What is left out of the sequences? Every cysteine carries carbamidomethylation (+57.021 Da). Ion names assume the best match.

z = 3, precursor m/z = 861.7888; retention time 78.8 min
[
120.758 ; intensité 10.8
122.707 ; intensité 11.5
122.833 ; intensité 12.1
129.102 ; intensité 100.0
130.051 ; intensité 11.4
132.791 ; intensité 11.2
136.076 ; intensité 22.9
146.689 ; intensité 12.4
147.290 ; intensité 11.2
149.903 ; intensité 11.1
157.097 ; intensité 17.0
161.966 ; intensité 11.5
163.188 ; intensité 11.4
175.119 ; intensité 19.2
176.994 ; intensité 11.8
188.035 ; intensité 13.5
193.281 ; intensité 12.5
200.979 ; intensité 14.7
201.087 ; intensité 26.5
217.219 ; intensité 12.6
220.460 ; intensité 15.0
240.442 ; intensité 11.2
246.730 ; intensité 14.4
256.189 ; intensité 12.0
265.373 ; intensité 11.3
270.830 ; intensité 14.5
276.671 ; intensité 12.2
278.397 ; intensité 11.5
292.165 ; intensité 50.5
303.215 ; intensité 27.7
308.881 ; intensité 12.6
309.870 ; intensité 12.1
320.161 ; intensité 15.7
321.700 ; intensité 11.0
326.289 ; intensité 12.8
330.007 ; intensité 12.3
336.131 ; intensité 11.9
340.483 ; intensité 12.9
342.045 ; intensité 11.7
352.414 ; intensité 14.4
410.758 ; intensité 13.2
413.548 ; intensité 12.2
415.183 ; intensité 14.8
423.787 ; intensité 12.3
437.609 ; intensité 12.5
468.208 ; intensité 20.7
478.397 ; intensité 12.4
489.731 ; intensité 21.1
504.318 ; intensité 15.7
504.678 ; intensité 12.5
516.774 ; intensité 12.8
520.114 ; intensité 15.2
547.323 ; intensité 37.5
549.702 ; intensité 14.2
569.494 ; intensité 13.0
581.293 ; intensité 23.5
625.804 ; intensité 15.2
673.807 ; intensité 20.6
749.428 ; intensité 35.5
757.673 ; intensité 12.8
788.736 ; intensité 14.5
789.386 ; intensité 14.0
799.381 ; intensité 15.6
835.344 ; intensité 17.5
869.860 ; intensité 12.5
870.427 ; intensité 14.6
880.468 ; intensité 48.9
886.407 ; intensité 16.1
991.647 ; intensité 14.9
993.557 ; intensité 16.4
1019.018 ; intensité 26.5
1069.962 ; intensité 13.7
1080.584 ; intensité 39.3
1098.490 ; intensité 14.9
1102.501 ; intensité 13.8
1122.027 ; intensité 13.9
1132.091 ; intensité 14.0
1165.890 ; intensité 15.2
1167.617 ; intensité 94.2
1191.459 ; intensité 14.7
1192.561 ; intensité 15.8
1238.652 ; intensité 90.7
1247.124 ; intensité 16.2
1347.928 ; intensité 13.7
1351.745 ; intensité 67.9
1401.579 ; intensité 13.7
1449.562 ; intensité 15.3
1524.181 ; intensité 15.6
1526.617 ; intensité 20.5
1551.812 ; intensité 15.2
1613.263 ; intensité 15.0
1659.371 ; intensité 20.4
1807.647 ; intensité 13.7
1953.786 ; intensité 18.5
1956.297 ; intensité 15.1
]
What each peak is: 175.119 (y1), 303.215 (y2), 749.428 (y6), 880.468 (y7), 993.557 (y8), 1080.584 (y9), 1167.617 (y10), 1238.652 (y11), 1351.745 (y12), 1551.812 (y14), 1019.018 (y19++), 157.097 (b1), 320.161 (b2), 547.323 (b4), 516.774 (b9++), 581.293 (b10++), 129.102 (a1), 292.165 (a2), 201.087 (int(EA)), 415.183 (int(PSTE)), 136.076 (immonium Y)
Interpretation: [Carbamyl]-IYKVPSTEAEALASSLMGLFEKR - almost certain
PTMs: carbamylation on the N-terminus | Chemical formula: C115H187N29O36S | Calculated mass: 2582.3414 Da | Precursor mass error: +1.2 ppm | Intensity explained: 44% | Organism: Homo sapiens | Measured neutral mass: 2582.345 Da

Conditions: Source species: Homo sapiens. Conditions of this sample: clinical group: histologically normal; time: fetal; material: testis; extract: basic reversed-phase peptide fractionation; method: basic reversed-phase fractionation, LTQ Orbitrap Elite; fraction: 02. enzyme=trypsin. The data were collected using HCD fragmentation.